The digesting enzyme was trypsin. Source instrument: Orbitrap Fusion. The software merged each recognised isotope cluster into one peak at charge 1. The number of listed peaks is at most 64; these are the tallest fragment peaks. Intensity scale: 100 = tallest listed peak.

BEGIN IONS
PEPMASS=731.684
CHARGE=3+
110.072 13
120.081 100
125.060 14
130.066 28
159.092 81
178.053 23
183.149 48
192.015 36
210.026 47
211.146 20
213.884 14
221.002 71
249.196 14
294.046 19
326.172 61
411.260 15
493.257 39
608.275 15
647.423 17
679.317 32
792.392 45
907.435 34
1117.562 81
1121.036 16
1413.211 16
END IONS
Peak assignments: y4+ = 493.257 | y5+ +D = 608.275 | y6+ +A = 679.317 | y7+ +I = 792.392 | y8+ +D = 907.435 | y10+ +PL = 1117.562 | LP-CO internal = 183.149 | LP internal = 211.146 | PLD internal = 326.172 | immonium F = 120.081 | immonium W = 159.092
Top hit: FNADGSGQWLPLDIADGNFR, 90%
Modifications: none | Formula: C98H141N27O31 | Calculated mass: 2192.0287 Da | Share of listed intensity explained: 62% | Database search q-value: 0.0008 | Neutral mass: 2192.030 Da